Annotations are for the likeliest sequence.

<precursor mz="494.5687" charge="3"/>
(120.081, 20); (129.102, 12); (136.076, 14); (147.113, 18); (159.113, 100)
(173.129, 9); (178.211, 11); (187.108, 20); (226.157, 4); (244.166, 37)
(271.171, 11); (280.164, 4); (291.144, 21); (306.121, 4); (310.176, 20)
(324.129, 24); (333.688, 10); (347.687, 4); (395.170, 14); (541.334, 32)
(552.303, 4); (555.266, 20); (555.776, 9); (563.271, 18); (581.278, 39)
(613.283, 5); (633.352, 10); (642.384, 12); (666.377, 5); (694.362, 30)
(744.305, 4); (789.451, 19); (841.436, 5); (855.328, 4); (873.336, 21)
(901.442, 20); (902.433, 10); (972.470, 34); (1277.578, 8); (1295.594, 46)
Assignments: y1 = 147.113; y2 = 310.176; y4 = 552.303; y7 = 901.442; y8 = 972.470; y9 2+ = 555.266; y11 = 1295.594; b2 = 187.108; y1-H2O = 129.102; y11-H2O = 1277.578; a2 = 159.113; int(ADH) = 324.129; int(ADHA) = 395.170; imm. F = 120.081; imm. Y = 136.076
Candidates, best first:
- SVADHASFDELYK, probability 99%
Modified residues: none | Molecular formula: C66H96N16O23 | Monoisotopic mass: 1480.6834 Da | Explained intensity: 52% | Cleavages seen: 7 of 12 | Neutral mass: 1480.684 Da | Order taken from the database: S1-V2, A3-D4, S7-D9, E10-L11

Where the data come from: Species listed for the study: Spodoptera frugiperda and Trichoplusia ni. Recorded for this sample: strain: High Five; material: cells; extract: tryptic peptides, high pH reversed-phase prefractionated; method: MaxQuant Andromeda peak list, HCD FTMS. Enzyme: trypsin. Peaks come from MaxQuant's processed lists, in which most multiply charged fragments are given as 1+.